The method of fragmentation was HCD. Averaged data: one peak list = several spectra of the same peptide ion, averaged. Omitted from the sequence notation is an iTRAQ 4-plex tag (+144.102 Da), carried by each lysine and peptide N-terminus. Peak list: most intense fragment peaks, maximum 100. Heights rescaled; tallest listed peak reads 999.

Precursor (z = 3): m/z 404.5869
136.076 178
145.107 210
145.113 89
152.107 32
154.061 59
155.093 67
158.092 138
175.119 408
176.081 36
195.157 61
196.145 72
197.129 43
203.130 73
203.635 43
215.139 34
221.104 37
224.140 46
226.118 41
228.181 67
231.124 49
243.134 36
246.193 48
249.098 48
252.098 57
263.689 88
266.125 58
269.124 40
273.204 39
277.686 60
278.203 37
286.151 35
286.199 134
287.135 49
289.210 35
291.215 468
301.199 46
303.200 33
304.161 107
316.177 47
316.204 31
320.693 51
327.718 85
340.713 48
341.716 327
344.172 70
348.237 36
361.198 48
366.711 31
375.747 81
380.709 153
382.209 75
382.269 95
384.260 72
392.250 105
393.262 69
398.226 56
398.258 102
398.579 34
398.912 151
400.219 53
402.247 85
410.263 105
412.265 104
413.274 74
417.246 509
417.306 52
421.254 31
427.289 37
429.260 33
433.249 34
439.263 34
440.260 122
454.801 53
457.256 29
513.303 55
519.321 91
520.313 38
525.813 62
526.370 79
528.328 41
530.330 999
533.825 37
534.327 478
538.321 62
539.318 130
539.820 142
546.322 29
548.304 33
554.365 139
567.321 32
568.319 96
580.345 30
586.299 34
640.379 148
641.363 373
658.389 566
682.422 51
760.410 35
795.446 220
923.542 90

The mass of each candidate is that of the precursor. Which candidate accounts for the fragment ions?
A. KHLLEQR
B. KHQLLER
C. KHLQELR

B
How many b and y ions does each candidate match? 8 for A, 15 for B and 10 for C.

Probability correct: 99%
Labelled peaks:
- whole tag, 145.11
- y1-NH3, 158.09
- y1, 175.12
- internal LE-CO, 215.14
- internal LE, 243.13
- internal HQ, 266.13
- b2++, 277.69
- y2-H2O, 286.15
- y2-NH3, 287.14
- y2, 304.16
- y5-H2O++, 320.69
- b3++, 341.72
- y6++, 398.23
- b4++, 398.26
- precursor-H2O+++, 398.58
- precursor-NH3+++, 398.91
- y3-NH3, 400.22
- y3, 417.25
- b1, 417.31
- b5++, 454.80
- y4-NH3, 513.30
- b6++, 519.32
- a2, 526.37
- y4, 530.33
- b2, 554.37
- y5-H2O, 640.38
- y5-NH3, 641.36
- y5, 658.39
- b3, 682.42
- y6, 795.45